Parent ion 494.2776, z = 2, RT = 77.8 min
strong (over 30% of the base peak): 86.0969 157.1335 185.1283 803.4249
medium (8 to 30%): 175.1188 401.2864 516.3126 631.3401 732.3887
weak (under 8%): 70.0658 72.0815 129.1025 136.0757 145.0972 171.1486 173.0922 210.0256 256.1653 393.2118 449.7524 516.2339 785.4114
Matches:
1) AIATDDLLR	0.99
Chemical formula: C42H74N12O15; Theoretical neutral mass: 986.5397 Da; Precursor error: +1.0 ppm; Matched intensity: 94%; Backbone bonds with an ion: 6 of 8; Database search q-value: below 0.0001; Precursor neutral mass: 986.541 Da; Stretches of unproven order: A1-I2
Marked peaks: 86.0969 -> L/I immonium, 145.0972 -> int. AT-28, 157.1335 -> a(2), 173.0922 -> int. AT, 175.1188 -> y(1), 185.1283 -> b(2), 256.1653 -> b(3), 393.2118 -> y(7)-18^2, 401.2864 -> y(3), 449.7524 -> y(8)-18^2, 516.3126 -> y(4), 631.3401 -> y(5), 732.3887 -> y(6), 785.4114 -> y(7)-18, 803.4249 -> y(7)

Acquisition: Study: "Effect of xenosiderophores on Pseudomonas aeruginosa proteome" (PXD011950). The sample originates from Pseudomonas aeruginosa PAO1. Sample conditions: strain: PAO1; material: cell lysate; medium: iron-starvation medium. The protein sample was treated with trypsin for digestion. MS/MS acquired on Q Exactive.